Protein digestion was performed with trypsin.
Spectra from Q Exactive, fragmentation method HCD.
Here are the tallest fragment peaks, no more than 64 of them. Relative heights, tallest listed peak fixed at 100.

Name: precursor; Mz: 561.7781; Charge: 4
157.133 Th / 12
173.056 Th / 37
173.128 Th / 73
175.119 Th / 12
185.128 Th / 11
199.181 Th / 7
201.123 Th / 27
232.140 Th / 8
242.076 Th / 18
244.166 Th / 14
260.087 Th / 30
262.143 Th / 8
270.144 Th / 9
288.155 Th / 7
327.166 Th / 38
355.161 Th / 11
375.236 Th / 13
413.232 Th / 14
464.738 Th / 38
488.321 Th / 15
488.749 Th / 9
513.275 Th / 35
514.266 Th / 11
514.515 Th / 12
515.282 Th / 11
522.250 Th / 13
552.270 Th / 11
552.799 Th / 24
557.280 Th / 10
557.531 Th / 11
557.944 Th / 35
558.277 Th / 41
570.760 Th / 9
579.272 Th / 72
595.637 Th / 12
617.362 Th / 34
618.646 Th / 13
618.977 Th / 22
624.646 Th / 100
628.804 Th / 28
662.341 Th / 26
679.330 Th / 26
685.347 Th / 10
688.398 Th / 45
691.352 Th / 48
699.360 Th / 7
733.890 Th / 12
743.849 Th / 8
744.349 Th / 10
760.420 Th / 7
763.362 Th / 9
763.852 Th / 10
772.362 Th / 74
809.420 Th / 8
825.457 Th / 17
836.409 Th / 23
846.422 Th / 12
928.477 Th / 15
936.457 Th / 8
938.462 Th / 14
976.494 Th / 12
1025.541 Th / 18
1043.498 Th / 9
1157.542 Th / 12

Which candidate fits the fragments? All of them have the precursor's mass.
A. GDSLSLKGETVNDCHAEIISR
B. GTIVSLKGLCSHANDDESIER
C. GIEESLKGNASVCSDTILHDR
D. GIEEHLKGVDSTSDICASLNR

Answer: A, GDSLSLKGETVNDCHAEIISR.

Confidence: 99%
Fragment matches:
ion	m/z
y1	175.119
y3	375.236
y4	488.321
y5	617.362
y6	688.398
y7	825.457
y7²⁺	413.232
y8²⁺	464.738
y9	1043.498
y9²⁺	522.250
y10	1157.542
y10²⁺	579.272
y11²⁺	628.804
y12²⁺	679.330
y13²⁺	743.849
y14²⁺	772.362
y15²⁺	836.409
y15³⁺	557.944
y16³⁺	595.637
y17³⁺	624.646
y18³⁺	662.341
y19³⁺	691.352
b2	173.056
b3	260.087
y10-NH3²⁺	570.760
y14-H2O²⁺	763.362
y14-NH3²⁺	763.852
b3-H2O	242.076
b4-H2O	355.161
p-H2O⁴⁺	557.280
int SL-CO	173.128
int SL	201.123
int SLS-H2O	270.144
int SLS	288.155
p-H2O⁴⁺+i	557.531
y15³⁺+i	558.277
y13²⁺+i	744.349